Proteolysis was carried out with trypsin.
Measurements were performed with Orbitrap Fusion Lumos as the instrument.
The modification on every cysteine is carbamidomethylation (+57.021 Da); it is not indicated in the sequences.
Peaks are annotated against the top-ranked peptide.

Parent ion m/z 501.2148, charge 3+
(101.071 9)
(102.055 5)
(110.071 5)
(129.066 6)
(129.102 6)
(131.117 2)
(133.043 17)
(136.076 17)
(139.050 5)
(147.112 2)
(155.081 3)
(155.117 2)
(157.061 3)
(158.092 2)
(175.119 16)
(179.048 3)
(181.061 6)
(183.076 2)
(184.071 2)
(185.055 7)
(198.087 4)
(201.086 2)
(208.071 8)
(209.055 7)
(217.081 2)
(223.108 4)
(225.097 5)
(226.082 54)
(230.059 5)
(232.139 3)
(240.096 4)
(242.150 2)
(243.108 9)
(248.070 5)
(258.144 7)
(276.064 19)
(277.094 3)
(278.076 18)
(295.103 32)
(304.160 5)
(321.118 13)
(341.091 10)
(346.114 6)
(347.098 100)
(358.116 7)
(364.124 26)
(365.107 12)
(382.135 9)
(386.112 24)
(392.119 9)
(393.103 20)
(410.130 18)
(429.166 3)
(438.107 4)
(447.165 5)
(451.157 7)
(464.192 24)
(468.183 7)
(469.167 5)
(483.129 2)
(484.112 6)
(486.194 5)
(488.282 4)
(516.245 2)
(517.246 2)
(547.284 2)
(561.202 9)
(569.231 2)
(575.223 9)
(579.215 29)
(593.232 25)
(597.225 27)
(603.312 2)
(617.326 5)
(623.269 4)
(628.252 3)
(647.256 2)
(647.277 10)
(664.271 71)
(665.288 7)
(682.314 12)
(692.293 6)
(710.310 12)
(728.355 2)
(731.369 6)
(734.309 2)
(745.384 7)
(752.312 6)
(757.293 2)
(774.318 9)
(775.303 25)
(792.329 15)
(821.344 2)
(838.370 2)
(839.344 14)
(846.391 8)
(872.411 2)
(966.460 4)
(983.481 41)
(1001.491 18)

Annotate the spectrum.
Imm-Q (101.07); a1 (102.06); Imm-H (110.07); Imm-C(cam) (133.04); y1-17 (158.09); y1 (175.12); a2 (217.08); b4-18^2 (226.08); y2 (304.16); b3-18 (364.12); b3 (382.14); y3-17 (447.17); b4-18 (451.16); y3 (464.19); DHSQ internal (468.18); b4 (469.17); a5 (569.23); y4-18 (575.22); b5-18 (579.22); y4 (593.23); b5 (597.23); y5 (664.27); a6 (682.31); b6-18 (692.29); b6 (710.31); y6-18 (774.32); y6-17 (775.30); y6 (792.33); b7-17 (821.34); b7 (838.37)

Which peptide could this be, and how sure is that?
EDHSQLQAECER
Probability correct: 99%

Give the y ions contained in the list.
y1, y2, y3, y4, y5 and y6.

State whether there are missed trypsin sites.
Zero missed sites.

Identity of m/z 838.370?
m/z 838.370 is b7: the first 7 residues (EDHSQLQ), charge 1+.